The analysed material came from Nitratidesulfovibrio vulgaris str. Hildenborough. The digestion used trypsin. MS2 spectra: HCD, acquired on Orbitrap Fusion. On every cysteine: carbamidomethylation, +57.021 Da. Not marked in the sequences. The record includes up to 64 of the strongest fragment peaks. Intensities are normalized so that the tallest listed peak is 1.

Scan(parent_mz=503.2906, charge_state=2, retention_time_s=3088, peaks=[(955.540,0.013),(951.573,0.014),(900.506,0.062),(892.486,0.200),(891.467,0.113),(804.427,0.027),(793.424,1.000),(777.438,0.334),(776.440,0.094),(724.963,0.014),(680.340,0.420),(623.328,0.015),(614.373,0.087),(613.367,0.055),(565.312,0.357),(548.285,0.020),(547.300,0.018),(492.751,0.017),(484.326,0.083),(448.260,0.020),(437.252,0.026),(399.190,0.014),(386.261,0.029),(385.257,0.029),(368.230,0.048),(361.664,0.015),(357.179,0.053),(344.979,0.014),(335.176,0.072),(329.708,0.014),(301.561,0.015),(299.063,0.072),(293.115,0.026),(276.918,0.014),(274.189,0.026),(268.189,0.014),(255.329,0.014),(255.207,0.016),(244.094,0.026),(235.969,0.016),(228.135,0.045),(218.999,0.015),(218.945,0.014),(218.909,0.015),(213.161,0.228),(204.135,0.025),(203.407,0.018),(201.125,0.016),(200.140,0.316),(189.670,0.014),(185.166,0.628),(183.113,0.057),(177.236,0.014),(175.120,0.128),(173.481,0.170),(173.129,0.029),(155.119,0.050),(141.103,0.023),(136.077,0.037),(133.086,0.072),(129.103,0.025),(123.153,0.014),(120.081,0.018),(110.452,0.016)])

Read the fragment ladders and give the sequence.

The precursor sits at m/z 503.2906 with charge 2+, so the neutral mass is 1004.567 Da.

The y ladder begins at 19.018 (water plus a proton) and is read from the C-terminus:
y1 175.120: +156.102 = R
y2 274.189: +99.069 = V
y3 437.252: +163.063 = Y
y4 565.312: +128.060 = Q
y5 680.340: +115.028 = D
y6 793.424: +113.084 = L/I
y7 892.486: +99.062 = V
Interval from the last y ion to the full peptide (MH+): 113.09 = L/I

We match the spectrum to LVIDQYVR, calculated mass 1004.565 Da. Caveat: nothing in these steps tells L from I.

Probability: 99%
What each peak is:
  136.08 immonium Y
  175.12 y1
  185.17 a2
  213.16 b2
  244.09 internal DQ
  274.19 y2
  357.18 internal IDQ
  437.25 y3
  547.30 y4-H2O
  548.29 y4-NH3
  565.31 y4
  680.34 y5
  793.42 y6
  892.49 y7